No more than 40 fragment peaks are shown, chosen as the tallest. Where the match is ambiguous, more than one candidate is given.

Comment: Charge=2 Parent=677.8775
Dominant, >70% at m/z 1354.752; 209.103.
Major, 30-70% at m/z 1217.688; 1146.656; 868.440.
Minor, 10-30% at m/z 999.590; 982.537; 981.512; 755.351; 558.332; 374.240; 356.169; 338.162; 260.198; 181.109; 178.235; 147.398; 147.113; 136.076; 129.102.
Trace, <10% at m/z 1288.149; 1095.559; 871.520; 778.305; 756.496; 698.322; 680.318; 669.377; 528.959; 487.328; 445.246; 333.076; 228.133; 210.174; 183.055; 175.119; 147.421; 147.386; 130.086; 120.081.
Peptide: HAFQDVGLINLK 0.99
Modified residues: none; Formula: C62H99N17O17; Theoretical neutral mass: 1353.7405 Da; Precursor error: -0.0 ppm; Explained intensity: 82%; Cleavages seen: 11 of 11
Matched peaks: 147.113 is y1 | 260.198 is y2 | 374.240 is y3 | 487.328 is y4 | 756.496 is y7 | 871.520 is y8 | 999.590 is y9 | 1146.656 is y10 | 1217.688 is y11 | 209.103 is b2 | 356.169 is b3 | 698.322 is b6 | 755.351 is b7 | 868.440 is b8 | 981.512 is b9 | 1095.559 is b10 | 129.102 is y1-18 | 130.086 is y1-17 | 982.537 is y9-17 | 338.162 is b3-18 | 680.318 is b6-18 | 181.109 is a2 | 669.377 is precursor-17^2+ | 1354.752 is precursor | 228.133 is int(IN) | 120.081 is immonium F

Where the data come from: The study's record names Spodoptera frugiperda and Trichoplusia ni. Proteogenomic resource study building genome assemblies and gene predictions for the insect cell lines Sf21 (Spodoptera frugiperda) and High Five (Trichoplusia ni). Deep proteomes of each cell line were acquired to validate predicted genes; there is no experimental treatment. Sample details: strain: High Five; material: cells; extract: tryptic peptides, high pH reversed-phase prefractionated; method: MaxQuant Andromeda peak list, HCD FTMS. The digesting enzyme was trypsin. Charge deconvolution was applied to those fragments whose charge was readable.